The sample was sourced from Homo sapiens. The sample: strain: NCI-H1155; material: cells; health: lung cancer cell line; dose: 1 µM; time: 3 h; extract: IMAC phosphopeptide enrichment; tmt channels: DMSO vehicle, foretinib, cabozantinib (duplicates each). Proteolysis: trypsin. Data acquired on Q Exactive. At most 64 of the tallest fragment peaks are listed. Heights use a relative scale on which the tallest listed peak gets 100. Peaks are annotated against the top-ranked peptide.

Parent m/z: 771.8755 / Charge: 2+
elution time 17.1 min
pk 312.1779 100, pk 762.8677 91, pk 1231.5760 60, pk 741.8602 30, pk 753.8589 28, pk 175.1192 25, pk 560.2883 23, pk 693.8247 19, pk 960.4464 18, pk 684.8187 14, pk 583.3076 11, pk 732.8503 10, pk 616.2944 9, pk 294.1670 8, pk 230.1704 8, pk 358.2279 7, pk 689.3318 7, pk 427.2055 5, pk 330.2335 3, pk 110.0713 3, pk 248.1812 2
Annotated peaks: y_1 (175.1192), y_2 (312.1779), y_3 (427.2055), y_4 (583.3076), b_1 (358.2279), b_3 (560.2883), b_4 (689.3318), b_7 (960.4464), b_9 (1231.5760), b_9^2+ (616.2944), b_10^2+ (684.8187), y_2-18 (294.1670), a_1 (330.2335), prec-18^2+ (762.8677), imm. H (110.0713), whole tag (230.1704)
Best hit: (tmt)-QSDEVGDRDHR
Est. probability: 99%
Calculated mass: 1541.7385 Da
Mass error: -1.4 ppm
Backbone bonds with an ion: 7 of 10
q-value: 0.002
Measured neutral mass: 1541.736 Da
Order not shown by the fragments: S2-D3, V5-D7